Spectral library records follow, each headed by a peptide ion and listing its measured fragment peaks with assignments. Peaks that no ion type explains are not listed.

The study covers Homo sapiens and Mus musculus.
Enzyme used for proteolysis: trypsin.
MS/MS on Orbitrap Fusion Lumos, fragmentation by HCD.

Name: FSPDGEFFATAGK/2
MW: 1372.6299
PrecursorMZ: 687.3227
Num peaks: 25
147.113 9 y1
185.092 8 internal-SP
204.134 8 y2
207.113 21 a2
213.087 14 internal-PD
235.108 10 b2
270.109 5 internal-PDG
275.172 7 y3
376.220 7 y4
399.152 9 internal-PDGE
447.257 7 y5
546.221 4 internal-PDGEF
561.268 11 y11-18^2
570.273 100 y11^2
594.325 11 y6
613.788 9 y12^2
678.311 3 precursor-18^2
741.394 18 y7
870.435 7 y8
909.453 3 y9-18
927.458 34 y9
1024.475 3 y10-18
1042.485 38 y10
1139.537 34 y11
1226.570 3 y12
Conf.: very high, 99%

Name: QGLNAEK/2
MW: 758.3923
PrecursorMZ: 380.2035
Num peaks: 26
147.113 100 y1
158.092 9 a2
168.077 20 b2-18
169.061 23 b2-17
186.087 10 b2
200.140 9 internal-LN-28
228.134 15 internal-LN
258.145 65 y2-18
276.156 30 y2
281.161 11 b3-18
282.144 12 b3-17
285.156 9 internal-GLN
299.171 9 b3
315.130 11 internal-NAE
347.193 57 y3
371.198 78 precursor-18^2
395.203 35 b4-18
396.185 11 b4-17
444.209 45 y4-17
461.236 64 y4
466.241 57 b5-18
467.227 20 b5-17
557.292 9 y5-17
574.319 14 y5
595.284 44 b6-18
631.339 24 y6
Conf.: very high, 99%

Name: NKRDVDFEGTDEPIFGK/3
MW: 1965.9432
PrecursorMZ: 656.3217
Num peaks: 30
147.113 28 y1
204.134 36 y2
351.203 55 y3
364.688 29 b6^2
438.223 19 b7^2
502.744 34 b8^2
514.273 9 b4
531.255 16 b9^2
561.340 72 y5
613.342 11 b5
639.292 22 b11^2
650.319 24 precursor-18^3
650.654 32 precursor-18^3 iso1
672.372 15 y6-18
690.382 24 y6
703.814 17 b12^2
710.357 16 b6-18
711.348 8 b6-17
728.369 47 b6
805.409 47 y7
862.908 14 y15^2
875.437 21 b7
906.454 22 y8
945.467 12 y9-18
963.477 100 y9
1004.478 25 b8
1061.499 12 b9
1074.507 9 y10-18
1092.519 20 y10
1239.587 9 y11
Conf.: very high, 99%